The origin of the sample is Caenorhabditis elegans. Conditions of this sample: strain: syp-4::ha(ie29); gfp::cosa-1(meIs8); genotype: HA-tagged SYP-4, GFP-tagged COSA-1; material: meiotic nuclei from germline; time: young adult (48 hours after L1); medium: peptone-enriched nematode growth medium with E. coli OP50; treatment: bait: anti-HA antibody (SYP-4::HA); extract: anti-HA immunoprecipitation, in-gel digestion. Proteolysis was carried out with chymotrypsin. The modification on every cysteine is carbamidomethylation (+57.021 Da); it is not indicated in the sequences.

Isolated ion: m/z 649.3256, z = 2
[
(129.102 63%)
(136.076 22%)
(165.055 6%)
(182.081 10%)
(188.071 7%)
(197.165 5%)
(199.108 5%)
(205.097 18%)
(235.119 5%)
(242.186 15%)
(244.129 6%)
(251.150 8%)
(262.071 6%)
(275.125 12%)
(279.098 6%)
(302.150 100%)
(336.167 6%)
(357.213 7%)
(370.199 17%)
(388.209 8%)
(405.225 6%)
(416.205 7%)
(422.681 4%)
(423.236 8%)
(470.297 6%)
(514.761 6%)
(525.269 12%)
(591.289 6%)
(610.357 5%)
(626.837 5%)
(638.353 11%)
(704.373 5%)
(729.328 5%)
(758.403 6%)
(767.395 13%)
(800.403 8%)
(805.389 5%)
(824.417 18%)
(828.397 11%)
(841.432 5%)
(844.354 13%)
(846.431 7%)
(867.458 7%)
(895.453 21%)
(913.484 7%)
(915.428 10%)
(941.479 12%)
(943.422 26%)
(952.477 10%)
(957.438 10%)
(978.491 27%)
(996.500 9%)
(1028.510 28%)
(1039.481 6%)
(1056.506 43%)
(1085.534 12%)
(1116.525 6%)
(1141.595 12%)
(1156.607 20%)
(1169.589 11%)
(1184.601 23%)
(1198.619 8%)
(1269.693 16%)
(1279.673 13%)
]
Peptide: HHLHLEGATPW [99%]
Mods: none | Elemental formula: C60H84N18O15 | Bond coverage: 9 of 10 | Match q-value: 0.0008 | Protein: Acetyl-CoA hydrolase (acer-1, Q18599) | Residues: 87-97 | Protein's organism: Caenorhabditis elegans | Stretches of unproven order: none
Peaks accounted for: y1 (205.097), y2 (302.150), b2 (275.125), b3 (388.209), b4 (525.269), b5 (638.353), b6 (767.395), b7 (824.417), b8 (895.453), b9 (996.500), b3-H2O (370.199), b9-H2O (978.491), a5 (610.357), a8 (867.458)